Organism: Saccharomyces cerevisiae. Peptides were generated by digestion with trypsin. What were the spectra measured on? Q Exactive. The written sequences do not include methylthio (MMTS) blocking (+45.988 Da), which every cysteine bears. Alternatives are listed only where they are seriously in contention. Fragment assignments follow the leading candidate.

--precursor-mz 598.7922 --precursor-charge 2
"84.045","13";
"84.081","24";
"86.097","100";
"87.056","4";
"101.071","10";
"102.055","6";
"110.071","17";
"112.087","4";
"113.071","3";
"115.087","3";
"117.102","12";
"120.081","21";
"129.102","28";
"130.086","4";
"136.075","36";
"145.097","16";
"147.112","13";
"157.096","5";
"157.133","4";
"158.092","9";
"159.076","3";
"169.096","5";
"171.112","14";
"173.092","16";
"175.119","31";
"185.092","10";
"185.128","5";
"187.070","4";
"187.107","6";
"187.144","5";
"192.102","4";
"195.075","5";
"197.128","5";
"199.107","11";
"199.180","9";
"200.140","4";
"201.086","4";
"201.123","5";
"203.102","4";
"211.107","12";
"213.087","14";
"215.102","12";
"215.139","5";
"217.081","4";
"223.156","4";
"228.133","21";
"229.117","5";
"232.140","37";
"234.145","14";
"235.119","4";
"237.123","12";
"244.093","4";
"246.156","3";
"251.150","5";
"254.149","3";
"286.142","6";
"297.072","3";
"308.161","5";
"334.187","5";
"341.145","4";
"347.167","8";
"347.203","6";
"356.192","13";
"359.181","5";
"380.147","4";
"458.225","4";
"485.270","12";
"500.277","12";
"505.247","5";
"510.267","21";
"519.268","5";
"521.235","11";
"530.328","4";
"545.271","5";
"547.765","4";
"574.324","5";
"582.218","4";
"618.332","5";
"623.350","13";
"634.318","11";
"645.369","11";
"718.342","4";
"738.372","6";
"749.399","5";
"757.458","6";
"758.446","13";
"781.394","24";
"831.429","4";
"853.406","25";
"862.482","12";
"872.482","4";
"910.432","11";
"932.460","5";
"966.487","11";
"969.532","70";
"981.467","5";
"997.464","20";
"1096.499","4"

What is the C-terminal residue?
R = arginine.

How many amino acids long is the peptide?
10 residues long.

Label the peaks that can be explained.
y1 +R (175.119), y2 +A (246.156), y3 +T (347.203), y4 +Y (510.267), y5 +L (623.350), y6 +D (738.372), y7 +D (853.406), y8 +I (966.487), y1-NH3 (158.092), b2-H2O (213.087), a1 (102.055), a2 (203.102), imm(E-H2O) (84.045), imm(L/I) (86.097), imm(R-NH3) (112.087), imm(Y) (136.075)

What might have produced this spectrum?
ETIDDLYTAR
Match confidence: high, 99%

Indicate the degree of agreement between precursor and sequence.
The error is -1.9 ppm relative to the theoretical m/z of 598.7933.

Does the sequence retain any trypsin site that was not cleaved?
No missed sites.

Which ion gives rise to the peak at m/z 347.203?
m/z 347.203 is identified as y3, representing the last 3 residues (TAR), charge 1+.